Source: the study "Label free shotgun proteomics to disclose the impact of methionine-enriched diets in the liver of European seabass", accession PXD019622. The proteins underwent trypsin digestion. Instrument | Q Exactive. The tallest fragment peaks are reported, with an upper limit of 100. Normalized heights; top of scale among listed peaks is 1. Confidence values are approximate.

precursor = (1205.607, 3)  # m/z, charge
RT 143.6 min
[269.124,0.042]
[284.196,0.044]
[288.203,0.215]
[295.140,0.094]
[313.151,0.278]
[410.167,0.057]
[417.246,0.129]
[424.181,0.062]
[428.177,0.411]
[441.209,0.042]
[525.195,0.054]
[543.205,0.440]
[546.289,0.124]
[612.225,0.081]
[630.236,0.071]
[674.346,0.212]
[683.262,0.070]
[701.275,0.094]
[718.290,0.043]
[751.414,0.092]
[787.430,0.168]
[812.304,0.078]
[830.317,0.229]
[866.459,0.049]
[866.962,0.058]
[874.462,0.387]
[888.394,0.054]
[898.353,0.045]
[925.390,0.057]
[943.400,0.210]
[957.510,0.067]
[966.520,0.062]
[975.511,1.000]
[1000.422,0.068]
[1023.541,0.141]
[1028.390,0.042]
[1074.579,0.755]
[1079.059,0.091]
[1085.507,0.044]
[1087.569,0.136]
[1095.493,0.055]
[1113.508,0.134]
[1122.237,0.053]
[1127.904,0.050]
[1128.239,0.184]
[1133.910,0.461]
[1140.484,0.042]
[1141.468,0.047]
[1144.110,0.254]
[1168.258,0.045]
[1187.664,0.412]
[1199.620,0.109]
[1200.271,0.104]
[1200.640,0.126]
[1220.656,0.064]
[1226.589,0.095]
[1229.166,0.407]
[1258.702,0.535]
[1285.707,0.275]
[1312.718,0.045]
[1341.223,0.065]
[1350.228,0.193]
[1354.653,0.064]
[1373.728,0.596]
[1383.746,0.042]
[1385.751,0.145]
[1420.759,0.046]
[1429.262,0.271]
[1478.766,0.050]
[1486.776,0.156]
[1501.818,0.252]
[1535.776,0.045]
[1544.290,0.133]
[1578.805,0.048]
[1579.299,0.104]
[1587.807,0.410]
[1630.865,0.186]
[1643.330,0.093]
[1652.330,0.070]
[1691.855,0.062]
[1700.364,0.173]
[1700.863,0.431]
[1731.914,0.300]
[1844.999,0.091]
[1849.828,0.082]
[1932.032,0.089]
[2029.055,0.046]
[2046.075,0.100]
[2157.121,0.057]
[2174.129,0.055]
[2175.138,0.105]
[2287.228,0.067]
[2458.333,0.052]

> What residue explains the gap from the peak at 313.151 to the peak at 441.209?
Gap 128.058: glutamine (Q), residue mass 128.059.

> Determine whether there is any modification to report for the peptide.
The answer is no.

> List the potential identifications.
{"NTPQSDDSAELGLLQNSLTEKDALVTSLQEELR": 0.99}

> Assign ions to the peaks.
284.196 internal LGL, 288.203 y2, 295.140 b3-H2O, 313.151 b3, 417.246 y3, 424.181 b4-NH3, 428.177 internal PQSD, 441.209 b4, 543.205 internal PQSDD, 546.289 y4, 630.236 internal PQSDDS, 674.346 y5, 751.414 y13^2+, 787.430 y6, 866.459 y15^2+, 866.962 y15^2+ M+1, 874.462 y7, 898.353 b9-H2O, 957.510 y8-H2O, 966.520 y17^2+, 975.511 y8, 1023.541 y18^2+, 1028.390 b10-NH3, 1074.579 y9, 1079.059 y19-NH3^2+, 1087.569 y19^2+, 1133.910 y31^3+, 1140.484 b11-H2O, 1141.468 b11-NH3, 1144.110 y20^2+, 1187.664 y10, 1220.656 y22-NH3^2+, 1229.166 y22^2+, 1258.702 y11, 1285.707 y23^2+, 1341.223 y24-H2O^2+, 1350.228 y24^2+, 1373.728 y12, 1385.751 y25^2+, 1420.759 y26-NH3^2+, 1429.262 y26^2+, 1486.776 y27^2+, 1501.818 y13, 1535.776 y28-NH3^2+, 1544.290 y28^2+, 1578.805 y29-H2O^2+, 1579.299 y29-NH3^2+, 1587.807 y29^2+, 1630.865 y14, 1643.330 y30-NH3^2+, 1691.855 y31-NH3^2+, 1700.364 y31^2+, 1700.863 y31^2+ M+1, 1731.914 y15, 1844.999 y16, 1932.032 y17, 2029.055 y18-NH3, 2046.075 y18, 2157.121 y19-NH3, 2174.129 y19, 2175.138 y19 M+1, 2287.228 y20